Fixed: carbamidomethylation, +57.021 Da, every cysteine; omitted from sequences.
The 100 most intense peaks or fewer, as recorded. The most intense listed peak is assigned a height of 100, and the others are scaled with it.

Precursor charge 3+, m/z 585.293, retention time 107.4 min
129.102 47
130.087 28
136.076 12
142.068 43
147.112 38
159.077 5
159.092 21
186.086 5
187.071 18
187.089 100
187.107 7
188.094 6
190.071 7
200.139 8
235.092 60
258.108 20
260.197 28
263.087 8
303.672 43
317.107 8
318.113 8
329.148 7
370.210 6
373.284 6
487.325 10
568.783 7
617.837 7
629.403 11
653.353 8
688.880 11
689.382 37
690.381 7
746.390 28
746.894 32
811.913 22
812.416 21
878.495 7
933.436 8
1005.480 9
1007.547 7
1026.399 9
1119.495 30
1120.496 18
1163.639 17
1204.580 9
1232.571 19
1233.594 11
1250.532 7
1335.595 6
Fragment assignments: 147.112 y1 +K, 260.197 y2 +I, 373.284 y3 +I, 487.325 y4 +N, 629.403 y6 +AA, 1007.547 y9 +E[Cation:Na]QV, 1163.639 y11 +GV, 617.837 y12^2+ +A, 653.353 y13^2+ +A, 688.880 y14^2+ +A, 746.390 y15^2+ +D, 811.913 y16^2+ +M, 263.087 b2 +MM, 1026.399 b10, 129.102 y1-H2O, 130.087 y1-NH3, 1250.532 b13-NH3, 235.092 a2, 258.108 internal DAA, 318.113 internal MDA, 329.148 internal DAAA, 370.210 internal QVAA, 746.894 y15^2+ isotope, 812.416 y16^2+ isotope
Top candidate: MMDAAAGVEQVAANIIK with a sodium ion in place of a proton (+21.982 Da); the site is not settled
Match probability: 90%
Measured neutral mass: 1752.857 Da

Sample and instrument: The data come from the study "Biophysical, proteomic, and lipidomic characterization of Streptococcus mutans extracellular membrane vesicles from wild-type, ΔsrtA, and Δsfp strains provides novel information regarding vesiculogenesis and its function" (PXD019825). The sample material stems from Streptococcus mutans serotype C. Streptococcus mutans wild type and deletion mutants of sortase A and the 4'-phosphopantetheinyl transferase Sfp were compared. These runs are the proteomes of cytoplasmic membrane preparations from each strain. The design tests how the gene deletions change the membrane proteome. Proteins were digested with trypsin. Mass spectrometer used: Q Exactive HF.